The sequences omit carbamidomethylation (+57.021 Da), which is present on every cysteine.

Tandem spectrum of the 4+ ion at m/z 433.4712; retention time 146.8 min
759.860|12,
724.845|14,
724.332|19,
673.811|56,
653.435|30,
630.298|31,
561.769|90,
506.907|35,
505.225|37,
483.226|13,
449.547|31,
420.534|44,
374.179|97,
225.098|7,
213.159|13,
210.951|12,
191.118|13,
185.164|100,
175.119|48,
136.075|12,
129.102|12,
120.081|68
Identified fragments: 175.119 = y1, 374.179 = y5(2+), 505.225 = y7(2+), 561.769 = y8(2+), 630.298 = y9(2+), 420.534 = y9(3+), 673.811 = y10(2+), 449.547 = y10(3+), 724.332 = y11(2+), 483.226 = y11(3+), 759.860 = y12(2+), 506.907 = y12(3+), 213.159 = b2, 185.164 = a2, 225.098 = internal SH, 120.081 = Imm-F
Interpretation: VIATSHLFDWDRDR - 99%
Modifications: none | Theoretical neutral mass: 1729.8536 Da | Intensity explained: 88% | Bonds covered: 8 of 13 | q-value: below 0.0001 | Protein: Transcriptional regulator, AraC family (PP_4482, Q88EI1) | Order taken from the database: V1-I2, F8-D9, W10-D13

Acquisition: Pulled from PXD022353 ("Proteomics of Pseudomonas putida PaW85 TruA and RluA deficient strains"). Sample origin: Pseudomonas putida KT2440. Experimental condition: strain: PaW85 (KT2440 isogenic); material: whole cells; genotype: wild type; medium: M9 glucose + casamino acids; time: mid-log phase. The proteins had been digested by trypsin. The instrument was LTQ Orbitrap XL.